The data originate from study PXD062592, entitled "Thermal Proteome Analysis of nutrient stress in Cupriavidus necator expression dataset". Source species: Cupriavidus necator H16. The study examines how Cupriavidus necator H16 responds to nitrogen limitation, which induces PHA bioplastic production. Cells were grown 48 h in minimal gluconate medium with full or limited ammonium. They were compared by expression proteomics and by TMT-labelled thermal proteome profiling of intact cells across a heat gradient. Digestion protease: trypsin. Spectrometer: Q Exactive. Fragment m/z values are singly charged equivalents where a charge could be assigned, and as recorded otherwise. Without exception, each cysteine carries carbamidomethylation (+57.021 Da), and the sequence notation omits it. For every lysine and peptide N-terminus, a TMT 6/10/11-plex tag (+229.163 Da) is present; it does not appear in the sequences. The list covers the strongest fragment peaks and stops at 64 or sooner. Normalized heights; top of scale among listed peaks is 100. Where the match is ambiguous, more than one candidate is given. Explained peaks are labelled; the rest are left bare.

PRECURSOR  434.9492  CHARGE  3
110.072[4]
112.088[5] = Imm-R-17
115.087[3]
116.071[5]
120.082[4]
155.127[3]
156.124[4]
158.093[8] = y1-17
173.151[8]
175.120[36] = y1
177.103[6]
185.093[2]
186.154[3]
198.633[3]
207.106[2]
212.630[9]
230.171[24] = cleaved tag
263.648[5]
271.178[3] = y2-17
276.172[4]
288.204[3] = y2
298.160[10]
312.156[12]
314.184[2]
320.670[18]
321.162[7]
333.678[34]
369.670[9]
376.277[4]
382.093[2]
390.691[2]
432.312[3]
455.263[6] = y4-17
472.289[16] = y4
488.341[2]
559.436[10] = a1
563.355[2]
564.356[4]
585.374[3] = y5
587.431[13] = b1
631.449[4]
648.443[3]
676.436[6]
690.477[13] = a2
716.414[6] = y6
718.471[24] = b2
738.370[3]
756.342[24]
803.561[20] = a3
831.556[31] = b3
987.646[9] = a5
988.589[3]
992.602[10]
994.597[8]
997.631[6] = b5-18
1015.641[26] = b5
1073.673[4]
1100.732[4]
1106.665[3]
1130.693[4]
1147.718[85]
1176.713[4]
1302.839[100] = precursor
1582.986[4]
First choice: KMIPSLR
Probability correct: 0.98
Mods: only the fixed ones; Backbone bonds with an ion: 5 of 6; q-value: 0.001; Protein's organism: Cupriavidus necator; Precursor neutral mass: 1301.826 Da; Order taken from the database: P4-S5